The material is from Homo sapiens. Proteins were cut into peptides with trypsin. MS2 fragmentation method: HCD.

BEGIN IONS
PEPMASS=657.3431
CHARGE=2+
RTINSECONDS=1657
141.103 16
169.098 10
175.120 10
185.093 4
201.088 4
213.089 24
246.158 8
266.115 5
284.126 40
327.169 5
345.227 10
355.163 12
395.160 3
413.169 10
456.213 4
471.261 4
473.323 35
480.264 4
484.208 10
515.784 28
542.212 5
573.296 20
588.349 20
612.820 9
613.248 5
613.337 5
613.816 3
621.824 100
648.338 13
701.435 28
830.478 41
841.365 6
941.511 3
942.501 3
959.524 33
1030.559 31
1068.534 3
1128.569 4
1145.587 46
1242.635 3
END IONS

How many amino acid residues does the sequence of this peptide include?
A total of 12 residues.

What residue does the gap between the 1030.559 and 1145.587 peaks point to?
Subtraction gives 115.028, which matches the residue mass of aspartate (D) (115.027).

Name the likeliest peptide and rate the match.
{"APDAEELDKVAR": "very high, 99%"}

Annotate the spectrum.
141.103 is a2+, 169.098 is b2+, 175.120 is y1+, 185.093 is PD-CO internal, 201.088 is AE internal, 213.089 is PD internal, 246.158 is y2+, 266.115 is b3-H2O+, 284.126 is b3+, 327.169 is a4+, 345.227 is y3+, 355.163 is b4+, 413.169 is PDAE internal, 456.213 is a5+, 471.261 is y8-H2O++, 473.323 is y4+, 480.264 is y8++, 484.208 is b5+, 515.784 is y9++, 542.212 is PDAEE internal, 573.296 is y10++, 588.349 is y5+, 612.820 is y11-H2O++, 613.248 is b6+, 621.824 is y11++, 648.338 is precursor-H2O++, 701.435 is y6+, 830.478 is y7+, 841.365 is b8+, 941.511 is y8-H2O+, 942.501 is y8-NH3+, 959.524 is y8+, 1030.559 is y9+, 1068.534 is b10+, 1128.569 is y10-NH3+, 1145.587 is y10+, 1242.635 is y11+

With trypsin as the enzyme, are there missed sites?
The count is 1, after K9.

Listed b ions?
b2, b3, b4, b5, b6, b8 and b10.